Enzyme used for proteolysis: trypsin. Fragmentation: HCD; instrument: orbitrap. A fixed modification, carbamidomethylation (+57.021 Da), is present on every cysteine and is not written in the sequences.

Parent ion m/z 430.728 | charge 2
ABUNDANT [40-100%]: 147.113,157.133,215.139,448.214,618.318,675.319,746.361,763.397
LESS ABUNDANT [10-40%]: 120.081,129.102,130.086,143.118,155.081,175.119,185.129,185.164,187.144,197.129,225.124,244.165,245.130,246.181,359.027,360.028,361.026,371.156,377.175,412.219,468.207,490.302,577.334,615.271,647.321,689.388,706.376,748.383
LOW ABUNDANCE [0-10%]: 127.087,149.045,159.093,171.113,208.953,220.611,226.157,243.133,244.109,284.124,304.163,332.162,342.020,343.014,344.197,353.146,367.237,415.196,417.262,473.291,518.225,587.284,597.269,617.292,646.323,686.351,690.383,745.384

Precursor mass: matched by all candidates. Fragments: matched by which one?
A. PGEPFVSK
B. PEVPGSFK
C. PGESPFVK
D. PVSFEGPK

Select C (PGESPFVK). The number of matched b and y ions is 6 for A, 2 for B, 11 for C and 5 for D.

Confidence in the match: 99%
Fragment ions: imm(F) at 120.081 | a(2) at 127.087 | y(1)-H2O at 129.102 | y(1)-NH3 at 130.086 | y(1) at 147.113 | b(2) at 155.081 | y(2) at 246.181 | b(3) at 284.124 | SPF internal at 332.162 | PFV internal at 344.197 | b(4)-H2O at 353.146 | b(4) at 371.156 | b(5) at 468.207 | y(4) at 490.302 | y(5) at 577.334 | a(6) at 587.284 | b(6)-H2O at 597.269 | b(6) at 615.271 | y(6) at 706.376 | y(7)-H2O at 745.384 | y(7) at 763.397